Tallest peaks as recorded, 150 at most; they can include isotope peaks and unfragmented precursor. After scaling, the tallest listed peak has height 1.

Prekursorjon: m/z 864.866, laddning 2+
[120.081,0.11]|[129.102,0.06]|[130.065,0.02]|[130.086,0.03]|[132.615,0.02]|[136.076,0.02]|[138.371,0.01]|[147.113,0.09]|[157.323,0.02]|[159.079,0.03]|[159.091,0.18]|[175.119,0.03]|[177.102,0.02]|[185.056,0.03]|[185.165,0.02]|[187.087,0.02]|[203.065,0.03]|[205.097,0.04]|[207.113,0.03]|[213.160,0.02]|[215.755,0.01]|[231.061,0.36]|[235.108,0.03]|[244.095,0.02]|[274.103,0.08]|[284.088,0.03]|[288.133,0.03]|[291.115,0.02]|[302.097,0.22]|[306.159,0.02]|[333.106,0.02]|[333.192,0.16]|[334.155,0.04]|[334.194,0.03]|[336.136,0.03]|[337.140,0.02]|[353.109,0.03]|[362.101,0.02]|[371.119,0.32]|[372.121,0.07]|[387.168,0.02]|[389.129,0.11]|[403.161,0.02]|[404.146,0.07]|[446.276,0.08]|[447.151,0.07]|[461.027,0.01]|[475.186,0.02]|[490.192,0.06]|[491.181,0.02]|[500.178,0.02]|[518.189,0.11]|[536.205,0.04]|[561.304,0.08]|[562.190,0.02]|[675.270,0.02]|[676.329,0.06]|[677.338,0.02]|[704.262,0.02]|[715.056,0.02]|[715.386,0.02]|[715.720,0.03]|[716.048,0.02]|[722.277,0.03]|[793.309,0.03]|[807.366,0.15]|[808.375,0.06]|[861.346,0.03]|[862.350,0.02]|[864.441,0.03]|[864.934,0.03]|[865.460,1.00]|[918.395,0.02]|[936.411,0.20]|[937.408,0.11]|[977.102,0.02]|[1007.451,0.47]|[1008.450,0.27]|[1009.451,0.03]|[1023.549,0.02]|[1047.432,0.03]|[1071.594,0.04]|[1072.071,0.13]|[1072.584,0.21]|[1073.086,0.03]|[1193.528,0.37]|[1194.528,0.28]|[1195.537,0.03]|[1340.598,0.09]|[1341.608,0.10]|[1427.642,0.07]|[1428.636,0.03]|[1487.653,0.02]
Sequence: DDASFWAEMDDLWK (confident, 99%)
Mods: none
Monoisotopic mass: 1727.7137 Da
Explained intensity: 65%
Backbone bonds with an ion: 12 of 13
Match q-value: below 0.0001
Source protein: Tryptophan synthase beta chain (trpB, A1B8L3)
Location: 47-60
Protein's organism: Paracoccus denitrificans
Observed mass: 1727.717 Da
Residues the ladder does not order: none
Fragment ions:
147.113,y1
333.192,y2
446.276,y3
561.304,y4
676.329,y5
807.366,y6
936.411,y7
1007.451,y8
1193.528,y9
1340.598,y10
231.061,b2
302.097,b3
389.129,b4
722.277,b6
793.309,b7
129.102,y1-H2O
130.086,y1-NH3
918.395,y7-H2O
284.088,b3-H2O
371.119,b4-H2O
518.189,b5-H2O
704.262,b6-H2O
203.065,a2
274.103,a3
207.113,internal-SF-CO
235.108,internal-SF
306.159,internal-FW-CO
334.155,internal-FW
362.101,internal-MDD
387.168,internal-WAE
447.151,internal-AEMD
475.186,internal-MDDL
120.081,imm F
159.091,imm W
334.194,y2 isotope
372.121,b4-H2O isotope
677.338,y5 isotope
808.375,y6 isotope
937.408,y7 isotope
1008.450,y8 isotope
1009.451,y8 2nd isotope
1194.528,y9 isotope
1195.537,y9 2nd isotope
1341.608,y10 isotope

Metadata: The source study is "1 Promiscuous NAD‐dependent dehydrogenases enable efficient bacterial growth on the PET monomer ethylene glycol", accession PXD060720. Sampled organism(s): Paracoccus denitrificans SD1. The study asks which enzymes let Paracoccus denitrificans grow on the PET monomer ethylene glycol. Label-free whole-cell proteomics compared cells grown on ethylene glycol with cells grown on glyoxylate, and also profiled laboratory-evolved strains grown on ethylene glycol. Conditions of this sample: material: cells. Proteins were subjected to digestion with trypsin. The fragmentation method was HCD, and the measurements were made on Orbitrap Exploris 480.